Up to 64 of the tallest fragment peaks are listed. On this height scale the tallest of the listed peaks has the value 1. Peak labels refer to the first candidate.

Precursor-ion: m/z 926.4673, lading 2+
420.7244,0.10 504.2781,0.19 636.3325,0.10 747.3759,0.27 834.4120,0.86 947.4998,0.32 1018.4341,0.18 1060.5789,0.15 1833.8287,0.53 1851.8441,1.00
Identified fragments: y7 747.3759, y8 834.4120, y9 947.4998
First choice: GEVYGKRDLSPLAGM(ox)DK
Reliability: tentative
Other candidates: none found

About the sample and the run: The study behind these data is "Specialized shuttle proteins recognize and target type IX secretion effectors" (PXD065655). Material from Flavobacterium johnsoniae was analysed. Sample conditions: strain: CJ1827 (streptomycin-resistant derivative of ATCC 17061); material: cell lysate; medium: Casitone Yeast Extract (CYE); extract: anti-GFP co-immunoprecipitation after DSSO cross-linking. Cleaved with trypsin. Which instrument? Q Exactive Plus. Where isotope peaks gave a fragment's charge, it was converted to its singly charged m/z.